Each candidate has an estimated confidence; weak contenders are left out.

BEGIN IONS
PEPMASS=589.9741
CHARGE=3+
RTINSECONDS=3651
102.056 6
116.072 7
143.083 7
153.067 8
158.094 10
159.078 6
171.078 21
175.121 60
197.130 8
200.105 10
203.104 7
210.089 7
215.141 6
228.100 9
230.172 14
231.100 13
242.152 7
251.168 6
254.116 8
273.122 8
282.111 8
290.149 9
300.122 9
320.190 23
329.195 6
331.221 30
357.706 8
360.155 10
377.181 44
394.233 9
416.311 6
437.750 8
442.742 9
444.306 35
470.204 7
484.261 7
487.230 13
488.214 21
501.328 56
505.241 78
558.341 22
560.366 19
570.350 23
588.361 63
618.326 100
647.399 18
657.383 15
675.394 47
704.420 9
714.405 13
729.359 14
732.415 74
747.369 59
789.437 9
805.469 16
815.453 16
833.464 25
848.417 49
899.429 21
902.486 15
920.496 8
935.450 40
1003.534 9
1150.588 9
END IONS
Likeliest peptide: (tmt)-TLGSSGTSTEIQSDR [almost certain, 99%]
Mods: a TMT 6/10/11-plex tag on the N-terminus; Chemical formula: C68[13C]4H123N20[15N]O30; Monoisotopic mass: 1766.8849 Da; Precursor error: +8.8 ppm; Intensity explained: 82%; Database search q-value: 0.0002; Protein: Putative cell wall binding repeat 2-containing protein (Dhaf_4482, B8FWI5); Location: 118-132; Residues whose order the peaks leave open: none
Annotation:
* 175.121 = y1
* 290.149 = y2
* 377.181 = y3
* 505.241 = y4
* 618.326 = y5
* 747.369 = y6
* 848.417 = y7
* 935.450 = y8
* 331.221 = b1
* 444.306 = b2
* 501.328 = b3
* 588.361 = b4
* 675.394 = b5
* 732.415 = b6
* 833.464 = b7
* 920.496 = b8
* 1150.588 = b10
* 158.094 = y1-17
* 273.122 = y2-17
* 360.155 = y3-17
* 487.230 = y4-18
* 488.214 = y4-17
* 729.359 = y6-18
* 570.350 = b4-18
* 657.383 = b5-18
* 714.405 = b6-18
* 815.453 = b7-18
* 902.486 = b8-18
* 1003.534 = b9-18
* 416.311 = a2
* 560.366 = a4
* 647.399 = a5
* 704.420 = a6
* 805.469 = a7
* 159.078 = internal GT
* 203.104 = internal TE-28
* 231.100 = internal TE
* 242.152 = internal IQ
* 102.056 = imm. E
* 230.172 = cleaved tag

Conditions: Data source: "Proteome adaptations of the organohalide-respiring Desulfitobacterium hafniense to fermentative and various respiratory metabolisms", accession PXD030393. Derived from Desulfitobacterium hafniense DCB-2. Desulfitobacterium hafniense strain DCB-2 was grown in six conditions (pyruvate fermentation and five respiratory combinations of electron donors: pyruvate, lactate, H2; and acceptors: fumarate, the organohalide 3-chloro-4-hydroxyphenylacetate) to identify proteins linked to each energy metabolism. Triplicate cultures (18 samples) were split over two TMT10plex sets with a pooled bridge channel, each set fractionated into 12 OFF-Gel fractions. The sample: strain: DCB-2; material: cells; extract: OFF-Gel peptide fraction; fraction: 02. Digest: trypsin. Precursors were fragmented using HCD; instrument: Orbitrap Fusion Lumos.